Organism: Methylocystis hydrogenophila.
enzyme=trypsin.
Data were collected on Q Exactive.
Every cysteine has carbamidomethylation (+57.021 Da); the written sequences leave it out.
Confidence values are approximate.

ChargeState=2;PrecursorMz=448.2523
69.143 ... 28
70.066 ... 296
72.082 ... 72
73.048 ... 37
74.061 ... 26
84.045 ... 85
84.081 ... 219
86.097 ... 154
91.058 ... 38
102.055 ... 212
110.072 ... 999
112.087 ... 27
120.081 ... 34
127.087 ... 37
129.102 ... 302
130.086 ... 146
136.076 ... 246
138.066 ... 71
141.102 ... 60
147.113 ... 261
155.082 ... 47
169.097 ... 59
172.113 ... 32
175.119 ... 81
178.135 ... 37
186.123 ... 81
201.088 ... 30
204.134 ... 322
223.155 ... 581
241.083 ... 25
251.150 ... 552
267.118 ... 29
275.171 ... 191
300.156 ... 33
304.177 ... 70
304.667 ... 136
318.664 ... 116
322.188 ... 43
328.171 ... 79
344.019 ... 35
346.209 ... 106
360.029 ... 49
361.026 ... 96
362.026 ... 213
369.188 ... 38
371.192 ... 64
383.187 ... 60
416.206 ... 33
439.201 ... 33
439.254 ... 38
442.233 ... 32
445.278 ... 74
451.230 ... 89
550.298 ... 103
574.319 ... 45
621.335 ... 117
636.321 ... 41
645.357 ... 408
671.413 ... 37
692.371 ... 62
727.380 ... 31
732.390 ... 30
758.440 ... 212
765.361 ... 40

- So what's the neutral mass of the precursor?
  894.490 Da; that is (m/z − 1.00728) times 2.

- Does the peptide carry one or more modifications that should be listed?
  Modifications to report: none.

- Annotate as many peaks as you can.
  immonium H = 110.072, a2 = 223.155, b2 = 251.150, y7 = 645.357, y2 = 204.134, y1-18 = 129.102, y1 = 147.113, immonium K-17 = 84.081, y8 = 758.440, immonium E = 102.055, y3 = 275.171, immonium L/I = 86.097, y1-17 = 130.086, b6 = 621.335, y4 = 346.209, b5 = 550.298, b4 = 451.230, immonium E-18 = 84.045, y2-18 = 186.123, y5 = 445.278, immonium V = 72.082, b3-18 = 304.177, AEVA internal = 371.192, b7 = 692.371, y6 = 574.319, b3 = 322.188, AEV internal = 300.156, AE internal = 201.088

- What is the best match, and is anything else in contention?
  1) HLAEVAAGK	near certain, 99%

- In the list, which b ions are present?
  b2, b3, b4, b5, b6 and b7.